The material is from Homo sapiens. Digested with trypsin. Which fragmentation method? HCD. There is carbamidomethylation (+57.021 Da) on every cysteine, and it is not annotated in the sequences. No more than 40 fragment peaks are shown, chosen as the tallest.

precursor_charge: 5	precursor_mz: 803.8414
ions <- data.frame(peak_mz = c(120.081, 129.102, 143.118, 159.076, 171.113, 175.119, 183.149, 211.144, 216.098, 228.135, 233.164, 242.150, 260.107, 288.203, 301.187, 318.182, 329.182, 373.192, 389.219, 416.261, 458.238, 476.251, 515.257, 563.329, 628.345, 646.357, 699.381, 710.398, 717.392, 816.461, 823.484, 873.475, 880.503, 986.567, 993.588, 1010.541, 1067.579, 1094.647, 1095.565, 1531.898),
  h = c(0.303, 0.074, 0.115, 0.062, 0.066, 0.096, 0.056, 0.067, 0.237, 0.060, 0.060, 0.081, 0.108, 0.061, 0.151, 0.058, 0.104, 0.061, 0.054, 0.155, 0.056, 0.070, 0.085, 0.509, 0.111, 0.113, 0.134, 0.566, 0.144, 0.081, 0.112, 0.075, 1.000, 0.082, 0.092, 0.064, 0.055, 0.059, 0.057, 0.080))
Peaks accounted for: immonium F (120.081); int. GL-CO (143.118); b2 (159.076); int. GL (171.113); y1 (175.119); int. PL-CO (183.149); int. PL (211.144); b3 (216.098); int. LN (228.135); int. QL (242.150); int. MQ (260.107); y2 (288.203); a4 (301.187); int. GLF (318.182); b4 (329.182); int. LMQ (373.192); int. QLF (389.219); y3 (416.261); b5-H2O (458.238); b5 (476.251); b6-H2O (515.257); y4 (563.329); b7-H2O (628.345); b7 (646.357); b8-H2O (699.381); y5 (710.398); b8 (717.392); b9 (816.461); y6 (823.484); b10 (873.475); y7 (880.503); b11 (986.567); y8 (993.588); y25+++ (1010.541); y13 (1531.898)
Leading candidate: TGGLFGLAVGLMQLFSDYKEDLKPLLNTLGLFFQIR
Probability: 99%
Alternatives: none found
Elemental formula: C189H296N44O50S; Mass error: +0.3 ppm; Explained intensity: 95%; From protein: Geranylgeranyl pyrophosphate synthase (GGPS1, O95749); Protein positions: 152-187; Observed mass: 4014.171 Da